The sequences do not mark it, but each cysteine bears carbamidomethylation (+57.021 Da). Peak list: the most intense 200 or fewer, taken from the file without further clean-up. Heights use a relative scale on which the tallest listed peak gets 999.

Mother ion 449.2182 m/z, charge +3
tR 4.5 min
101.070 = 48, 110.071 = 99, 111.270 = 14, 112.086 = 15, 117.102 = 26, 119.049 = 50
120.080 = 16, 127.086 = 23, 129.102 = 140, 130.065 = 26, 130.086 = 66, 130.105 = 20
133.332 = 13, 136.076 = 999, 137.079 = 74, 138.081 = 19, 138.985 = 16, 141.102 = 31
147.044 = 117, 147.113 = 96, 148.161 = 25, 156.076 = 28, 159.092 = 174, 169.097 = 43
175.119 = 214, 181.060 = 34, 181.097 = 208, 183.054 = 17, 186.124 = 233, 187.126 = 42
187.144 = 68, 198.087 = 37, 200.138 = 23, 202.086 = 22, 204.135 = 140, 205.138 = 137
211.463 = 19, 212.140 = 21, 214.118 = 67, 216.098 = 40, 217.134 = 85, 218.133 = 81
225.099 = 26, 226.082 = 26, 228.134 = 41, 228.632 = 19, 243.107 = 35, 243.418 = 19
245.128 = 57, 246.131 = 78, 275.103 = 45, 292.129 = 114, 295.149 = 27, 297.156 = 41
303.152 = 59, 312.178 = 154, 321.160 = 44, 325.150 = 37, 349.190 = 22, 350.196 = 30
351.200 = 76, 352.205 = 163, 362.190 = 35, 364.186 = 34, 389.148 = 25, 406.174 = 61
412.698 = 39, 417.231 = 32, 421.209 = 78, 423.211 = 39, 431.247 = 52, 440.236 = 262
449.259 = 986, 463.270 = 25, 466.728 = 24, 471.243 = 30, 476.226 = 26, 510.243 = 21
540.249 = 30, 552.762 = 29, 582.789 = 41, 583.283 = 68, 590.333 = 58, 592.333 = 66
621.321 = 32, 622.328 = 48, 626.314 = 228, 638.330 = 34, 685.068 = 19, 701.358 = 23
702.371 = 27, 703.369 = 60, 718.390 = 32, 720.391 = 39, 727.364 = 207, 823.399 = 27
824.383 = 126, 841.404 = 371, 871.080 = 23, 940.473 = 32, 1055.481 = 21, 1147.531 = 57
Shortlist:
#1 YQNVNTWQHR [99%]
Modifications: none
Precursor mass error: +0.3 ppm
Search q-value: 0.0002
Observed mass: 1344.633 Da
Peak annotations: 136.08 immonium Y, 841.40 y6, 440.24 y3, 186.12 internal NV-CO, 626.31 y4, 175.12 y1, 727.36 y5, 159.09 immonium W, 312.18 y2, 824.38 y6-NH3, 292.13 b2, 110.07 immonium H, 421.21 y6++, 137.08 immonium Y isotope, 583.28 y9-NH3++, 214.12 internal NV, 406.17 b3, 101.07 immonium Q, 275.10 b2-NH3, 187.13 internal NV-CO isotope, 582.79 y9-H2O++, 216.10 internal NT, 423.21 y3-NH3, 412.70 y6-NH3++, 198.09 internal NT-H2O, 243.11 internal QN, 364.19 y5++, 940.47 y7, 823.40 y6-H2O, 295.15 y2-NH3, 389.15 b3-NH3, 138.08 immonium Y 2nd isotope, 112.09 immonium R-NH3

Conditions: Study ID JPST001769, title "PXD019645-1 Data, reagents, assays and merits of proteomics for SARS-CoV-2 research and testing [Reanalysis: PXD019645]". The proteins were cleaved with trypsin. Data acquired on Orbitrap Fusion Lumos.